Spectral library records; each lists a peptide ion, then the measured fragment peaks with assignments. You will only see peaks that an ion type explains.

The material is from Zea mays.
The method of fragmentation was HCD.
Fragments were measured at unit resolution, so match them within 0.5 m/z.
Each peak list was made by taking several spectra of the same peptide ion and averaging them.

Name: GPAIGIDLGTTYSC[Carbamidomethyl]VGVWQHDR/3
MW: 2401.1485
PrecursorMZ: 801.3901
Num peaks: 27
127.11 42 a2
136.07 72 imm Y
155.14 66 b2
157.09 24 y1-H2O
159.13 35 imm W
175.11 60 y1
226.14 100 b3
339.22 25 b4
427.26 26 y3
555.27 32 y4
622.51 23 y10 2+
709.52 26 a8
724.29 28 y5-NH3
741.44 75 y5
742.47 38 y5 isotope
840.56 24 y6
897.58 85 y7
898.53 45 y7 isotope
947.68 33 y16 2+
996.60 52 y8 or b11
1032.61 36 y18 2+
1089.36 25 y19 2+
1156.62 33 y9
1243.60 55 y10
1244.61 32 y10 isotope
1406.72 32 y11 or b14
1507.70 25 y12
Assignment confidence: 99%

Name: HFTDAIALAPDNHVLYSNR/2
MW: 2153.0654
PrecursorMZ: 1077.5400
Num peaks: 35
120.11 12 imm F
136.14 12 imm Y
175.04 18 y1
257.02 38 a2
285.08 60 b2
358.14 9 a3 or y3-H2O
376.10 9 y3
501.07 25 b4
544.11 17 a5
554.11 9 b5-H2O
572.17 39 b5
573.18 11 b5 isotope
652.31 9 y5
667.36 10 b6-H2O
685.30 50 b6
686.50 13 b6 isotope
728.33 12 a7
756.33 34 b7
757.25 11 b7 isotope
827.35 9 y15 2+
869.45 23 b8
870.35 10 b8 isotope
940.38 40 b9
941.43 14 b9 isotope
1002.48 48 y8
1003.42 16 y8 isotope
1068.63 37 prec-H2O 2+
1214.51 100 y10
1215.43 47 y10 isotope
1285.52 63 y11
1286.56 24 y11 isotope
1398.68 44 y12
1399.65 15 y12 isotope
1469.77 49 y13
1470.76 25 y13 isotope
Assignment confidence: 99%